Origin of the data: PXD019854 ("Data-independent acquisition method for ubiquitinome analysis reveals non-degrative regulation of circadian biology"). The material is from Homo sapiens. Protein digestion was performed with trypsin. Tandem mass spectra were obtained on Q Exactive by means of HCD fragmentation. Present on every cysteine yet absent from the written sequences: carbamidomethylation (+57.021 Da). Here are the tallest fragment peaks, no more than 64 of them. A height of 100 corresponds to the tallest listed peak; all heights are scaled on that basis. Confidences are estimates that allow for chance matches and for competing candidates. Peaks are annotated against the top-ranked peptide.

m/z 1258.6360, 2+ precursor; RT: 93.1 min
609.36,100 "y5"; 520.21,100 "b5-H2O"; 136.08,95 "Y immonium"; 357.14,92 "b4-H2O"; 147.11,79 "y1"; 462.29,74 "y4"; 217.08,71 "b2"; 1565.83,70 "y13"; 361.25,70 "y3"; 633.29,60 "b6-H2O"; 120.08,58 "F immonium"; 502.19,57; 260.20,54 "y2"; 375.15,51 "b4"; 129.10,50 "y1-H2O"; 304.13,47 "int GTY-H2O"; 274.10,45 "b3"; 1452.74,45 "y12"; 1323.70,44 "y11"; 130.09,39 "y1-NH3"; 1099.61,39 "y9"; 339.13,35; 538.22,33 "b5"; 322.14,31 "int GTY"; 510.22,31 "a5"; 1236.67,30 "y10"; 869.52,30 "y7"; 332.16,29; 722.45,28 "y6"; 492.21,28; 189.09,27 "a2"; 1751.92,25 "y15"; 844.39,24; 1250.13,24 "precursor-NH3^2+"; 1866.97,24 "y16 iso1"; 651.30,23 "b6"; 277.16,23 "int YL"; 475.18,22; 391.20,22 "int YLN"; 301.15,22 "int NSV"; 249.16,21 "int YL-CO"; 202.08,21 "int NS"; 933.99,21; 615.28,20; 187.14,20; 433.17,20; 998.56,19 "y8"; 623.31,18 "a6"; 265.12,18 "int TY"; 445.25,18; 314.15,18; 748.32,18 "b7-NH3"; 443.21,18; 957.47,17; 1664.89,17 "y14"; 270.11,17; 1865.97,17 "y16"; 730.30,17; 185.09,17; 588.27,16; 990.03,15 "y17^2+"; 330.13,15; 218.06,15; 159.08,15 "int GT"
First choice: SEGTYLNSVIESHTEFIFTTIK
ID confidence: 99%
Molecular formula: C114H174N26O38; Species: Homo sapiens; Neutral mass: 2515.257 Da